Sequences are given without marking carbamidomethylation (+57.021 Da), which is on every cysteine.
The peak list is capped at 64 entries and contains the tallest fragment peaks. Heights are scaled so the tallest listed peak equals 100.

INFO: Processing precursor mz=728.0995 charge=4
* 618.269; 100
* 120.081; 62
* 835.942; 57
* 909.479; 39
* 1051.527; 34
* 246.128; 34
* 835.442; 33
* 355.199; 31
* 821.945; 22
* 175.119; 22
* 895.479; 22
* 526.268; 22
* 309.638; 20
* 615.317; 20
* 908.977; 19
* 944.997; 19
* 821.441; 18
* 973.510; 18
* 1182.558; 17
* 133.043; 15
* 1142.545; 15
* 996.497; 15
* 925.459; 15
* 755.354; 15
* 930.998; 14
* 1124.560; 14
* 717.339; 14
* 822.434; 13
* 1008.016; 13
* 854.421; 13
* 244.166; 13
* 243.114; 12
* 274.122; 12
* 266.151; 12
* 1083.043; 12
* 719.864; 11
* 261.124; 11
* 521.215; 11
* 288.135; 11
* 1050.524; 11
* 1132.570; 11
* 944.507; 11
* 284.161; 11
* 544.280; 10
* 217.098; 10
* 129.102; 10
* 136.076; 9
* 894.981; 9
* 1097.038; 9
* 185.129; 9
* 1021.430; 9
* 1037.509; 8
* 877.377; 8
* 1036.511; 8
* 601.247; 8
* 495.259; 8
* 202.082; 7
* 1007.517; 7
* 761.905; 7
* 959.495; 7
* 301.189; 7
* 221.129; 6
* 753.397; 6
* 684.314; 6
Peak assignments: 120.081 (imm(F)); 133.043 (imm(C(cam))); 175.119 (y1); 309.638 (y5^2+); 521.215 (y4); 601.247 (y5-NH3); 618.269 (y5); 717.339 (y6); 753.397 (b14-NH3^2+); 761.905 (b14^2+); 835.442 (b15^2+); 835.942 (b15^2+ isotope); 877.377 (y7); 908.977 (b16^2+); 909.479 (b16^2+ isotope); 944.507 (b17^2+); 1007.517 (b19-H2O^2+); 1008.016 (b19-NH3^2+); 1021.430 (y9)
Best match: LPEPRESLQRAASSFFAGSCVPCADR via the M+1 peak
ID confidence: 0.65
Competing matches: LPEPRESLQ(deam)RAASSFFAGSCVPCADR [0.10]
Precursor neutral mass: 2908.369 Da (M+1 peak)

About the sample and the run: Sample: Zalophus californianus. Sample details: material: plasma, undepleted. Proteins were digested with trypsin. The mass spectrometer used for acquisition was Orbitrap Fusion Lumos.